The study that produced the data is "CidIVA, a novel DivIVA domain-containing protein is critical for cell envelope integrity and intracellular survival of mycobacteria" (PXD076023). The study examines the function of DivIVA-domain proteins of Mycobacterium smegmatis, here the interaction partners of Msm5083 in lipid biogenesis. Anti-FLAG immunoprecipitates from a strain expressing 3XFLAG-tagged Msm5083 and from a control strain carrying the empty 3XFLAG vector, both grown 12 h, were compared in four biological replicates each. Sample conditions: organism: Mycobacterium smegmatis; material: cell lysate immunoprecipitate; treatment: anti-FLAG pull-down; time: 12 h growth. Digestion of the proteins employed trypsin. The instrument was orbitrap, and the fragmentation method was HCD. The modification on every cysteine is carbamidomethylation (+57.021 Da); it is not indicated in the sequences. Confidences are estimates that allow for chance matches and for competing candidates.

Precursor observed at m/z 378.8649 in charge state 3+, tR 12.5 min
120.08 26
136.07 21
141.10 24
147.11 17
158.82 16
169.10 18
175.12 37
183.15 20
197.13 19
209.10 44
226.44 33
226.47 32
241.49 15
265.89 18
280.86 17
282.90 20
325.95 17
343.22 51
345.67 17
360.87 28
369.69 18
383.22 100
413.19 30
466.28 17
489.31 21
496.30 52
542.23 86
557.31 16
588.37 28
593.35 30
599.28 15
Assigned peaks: imm. F = 120.08, y1 = 175.12, b2 = 209.10, y3 = 383.22, b4 = 413.19, y4 = 496.30, b5 = 542.23, y5 = 593.35
Ranking:
* HAFGEPIAHR 99%
Modified residues: none
Elemental formula: C51H75N17O13
Precursor error: -0.1 ppm
Share of listed intensity explained: 45%
Bond coverage: 6 of 9